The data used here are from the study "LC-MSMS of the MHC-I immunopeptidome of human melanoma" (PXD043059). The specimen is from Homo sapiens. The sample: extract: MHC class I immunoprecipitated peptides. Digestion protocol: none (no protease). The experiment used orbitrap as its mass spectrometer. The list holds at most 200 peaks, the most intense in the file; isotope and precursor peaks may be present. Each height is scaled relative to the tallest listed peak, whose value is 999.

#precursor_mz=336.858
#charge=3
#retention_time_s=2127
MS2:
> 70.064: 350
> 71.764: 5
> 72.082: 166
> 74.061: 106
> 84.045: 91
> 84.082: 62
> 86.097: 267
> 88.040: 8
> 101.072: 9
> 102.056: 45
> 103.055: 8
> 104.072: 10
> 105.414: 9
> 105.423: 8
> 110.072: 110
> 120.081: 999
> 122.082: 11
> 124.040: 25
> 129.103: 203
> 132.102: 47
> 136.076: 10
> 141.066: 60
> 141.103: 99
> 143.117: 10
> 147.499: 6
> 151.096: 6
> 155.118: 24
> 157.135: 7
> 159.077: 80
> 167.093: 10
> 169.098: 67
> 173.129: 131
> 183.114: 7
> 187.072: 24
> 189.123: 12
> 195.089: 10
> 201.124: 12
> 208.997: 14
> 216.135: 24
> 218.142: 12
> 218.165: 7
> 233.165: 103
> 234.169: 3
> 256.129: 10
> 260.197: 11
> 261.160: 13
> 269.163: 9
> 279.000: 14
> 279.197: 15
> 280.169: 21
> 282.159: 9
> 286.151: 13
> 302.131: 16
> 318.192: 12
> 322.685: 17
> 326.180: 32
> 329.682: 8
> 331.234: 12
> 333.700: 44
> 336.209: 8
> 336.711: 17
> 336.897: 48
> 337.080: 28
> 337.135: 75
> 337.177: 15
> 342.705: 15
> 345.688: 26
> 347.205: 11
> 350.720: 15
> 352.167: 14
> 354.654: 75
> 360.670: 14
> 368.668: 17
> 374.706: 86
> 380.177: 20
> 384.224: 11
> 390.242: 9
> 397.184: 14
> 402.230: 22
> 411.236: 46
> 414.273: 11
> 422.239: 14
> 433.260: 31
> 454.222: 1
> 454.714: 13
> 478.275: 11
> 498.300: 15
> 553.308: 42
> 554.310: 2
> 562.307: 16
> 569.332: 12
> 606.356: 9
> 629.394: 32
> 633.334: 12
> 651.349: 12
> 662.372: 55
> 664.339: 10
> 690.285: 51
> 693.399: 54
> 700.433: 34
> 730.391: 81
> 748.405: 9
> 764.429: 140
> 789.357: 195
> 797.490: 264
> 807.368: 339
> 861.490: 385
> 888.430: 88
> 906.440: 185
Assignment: FPASKM(ox)AKL (prob. 0.99)
Modified residues: oxidation on M6
Share of listed intensity explained: 43%
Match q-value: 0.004
Source protein: PH domain leucine-rich repeat-containing protein phosphatase 1 (PHLPP1, O60346)
Residues: 1051-1059
Species: Homo sapiens
Order not fixed by the main ion series: S4-K5
Annotation:
Imm-P	70.064
Imm-K-NH3	84.082
Imm-L/I	86.097
Imm-F	120.081
y1	132.102
int(PAS)	256.129
y2	260.197
y3	331.234
y6^2	347.205
int(PASK)	384.224
y4-CH4SO	414.273
y8-H2O^2	422.239
y4	478.275
y6	693.399
y7-CH4SO	700.433
y7	764.429
y8-CH4SO	797.490
y8	861.490